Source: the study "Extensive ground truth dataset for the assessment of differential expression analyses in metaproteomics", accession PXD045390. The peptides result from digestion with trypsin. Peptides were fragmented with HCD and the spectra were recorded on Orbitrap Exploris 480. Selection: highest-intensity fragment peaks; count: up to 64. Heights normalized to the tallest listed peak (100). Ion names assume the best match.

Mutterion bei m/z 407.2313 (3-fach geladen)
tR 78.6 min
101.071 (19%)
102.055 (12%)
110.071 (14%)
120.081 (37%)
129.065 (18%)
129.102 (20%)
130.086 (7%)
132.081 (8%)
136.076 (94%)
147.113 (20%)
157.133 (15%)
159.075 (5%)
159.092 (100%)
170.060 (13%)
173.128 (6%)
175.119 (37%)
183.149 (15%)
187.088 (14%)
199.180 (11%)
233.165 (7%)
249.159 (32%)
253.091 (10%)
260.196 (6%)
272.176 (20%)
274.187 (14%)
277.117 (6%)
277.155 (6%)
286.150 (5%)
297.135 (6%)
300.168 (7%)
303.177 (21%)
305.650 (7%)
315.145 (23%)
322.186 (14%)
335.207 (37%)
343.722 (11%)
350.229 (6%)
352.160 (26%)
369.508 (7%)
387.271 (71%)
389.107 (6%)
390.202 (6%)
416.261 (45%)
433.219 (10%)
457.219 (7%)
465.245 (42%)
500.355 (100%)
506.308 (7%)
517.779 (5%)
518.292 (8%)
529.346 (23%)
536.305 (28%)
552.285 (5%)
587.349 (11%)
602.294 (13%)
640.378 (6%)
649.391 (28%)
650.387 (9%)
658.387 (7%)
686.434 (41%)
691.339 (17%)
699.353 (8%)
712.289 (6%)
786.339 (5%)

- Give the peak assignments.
  175.119 is y1 | 303.177 is y2 | 416.261 is y3 | 529.346 is y4 | 658.387 is y5 | 253.091 is b2 | 352.160 is b3 | 465.245 is b4 | 691.339 is b6 | 286.150 is y2-NH3 | 640.378 is y5-H2O | 101.071 is immonium Q | 102.055 is immonium E | 110.071 is immonium H

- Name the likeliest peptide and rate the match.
  1) DHVLPELLQR, 99%
Likely co-fragmented peptide: GAWIIVR, charge 2, m/z 407.75; its peaks: 129.065 is b2 | 274.187 is y2 | 315.145 is b3 | 387.271 is y3 | 500.355 is y4 | 686.434 is y5